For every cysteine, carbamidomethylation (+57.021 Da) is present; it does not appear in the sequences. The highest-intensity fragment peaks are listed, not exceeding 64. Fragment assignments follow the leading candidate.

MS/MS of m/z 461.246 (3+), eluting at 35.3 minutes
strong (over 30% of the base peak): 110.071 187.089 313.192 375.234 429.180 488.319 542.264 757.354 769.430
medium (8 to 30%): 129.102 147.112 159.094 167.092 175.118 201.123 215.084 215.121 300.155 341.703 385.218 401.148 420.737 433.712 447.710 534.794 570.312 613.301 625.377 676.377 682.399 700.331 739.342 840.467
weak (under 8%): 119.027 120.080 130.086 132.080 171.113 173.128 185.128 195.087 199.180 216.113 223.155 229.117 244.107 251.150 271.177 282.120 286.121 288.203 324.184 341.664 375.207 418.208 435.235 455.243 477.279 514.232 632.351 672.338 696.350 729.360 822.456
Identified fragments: no assignments
What it could be: not identified
Observed mass: 1380.716 Da

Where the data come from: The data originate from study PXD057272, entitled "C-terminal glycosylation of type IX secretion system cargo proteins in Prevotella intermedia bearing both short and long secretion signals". The sample was prepared from Prevotella intermedia ATCC 25611 = DSM 20706. Conditions of this sample: strain: ATCC 25611; medium: brain-heart infusion and tryptic soy broth with hemin, vitamin K and cysteine; time: 24 h growth. Digestion protease: trypsin. Acquired on Orbitrap Fusion Lumos.